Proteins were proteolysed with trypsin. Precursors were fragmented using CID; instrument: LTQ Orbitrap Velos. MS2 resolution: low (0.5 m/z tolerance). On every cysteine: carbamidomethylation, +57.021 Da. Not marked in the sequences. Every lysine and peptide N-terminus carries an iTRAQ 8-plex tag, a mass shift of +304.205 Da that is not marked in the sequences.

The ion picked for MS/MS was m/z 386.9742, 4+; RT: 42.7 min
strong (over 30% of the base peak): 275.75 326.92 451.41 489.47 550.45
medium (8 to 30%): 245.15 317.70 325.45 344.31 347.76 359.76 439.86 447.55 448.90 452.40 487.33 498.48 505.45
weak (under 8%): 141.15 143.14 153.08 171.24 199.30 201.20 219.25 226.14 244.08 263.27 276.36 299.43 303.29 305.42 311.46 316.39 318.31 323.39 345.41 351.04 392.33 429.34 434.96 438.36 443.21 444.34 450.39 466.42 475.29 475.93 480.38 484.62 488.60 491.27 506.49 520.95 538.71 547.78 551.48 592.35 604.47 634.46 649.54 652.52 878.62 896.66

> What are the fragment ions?
451.41: y1
550.45: y2
275.75: y2^2+
649.54: y3
325.45: y3^2+
447.55: y5^2+
520.95: y6^2+
392.33: b1
505.45: b2
652.52: b3
326.92: b3^2+
896.66: b5
448.90: b5^2+
498.48: b6^2+
487.33: b2-H2O
634.46: b3-H2O
439.86: b5-H2O^2+
489.47: b6-H2O^2+
452.40: y1 isotope
506.49: b2 isotope
551.48: y2 isotope

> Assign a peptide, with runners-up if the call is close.
SLM[Oxidation]DEVVK, probability 0.99

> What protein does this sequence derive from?
Phosphoglycerate kinase 1 (Pgk1, P16617, Rattus norvegicus), residues 354 to 361.

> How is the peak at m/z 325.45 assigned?
You are looking at y3^2+ at m/z 325.45, which corresponds to the last 3 residues (VVK), charge 2+.

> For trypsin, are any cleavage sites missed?
Missed sites: 0.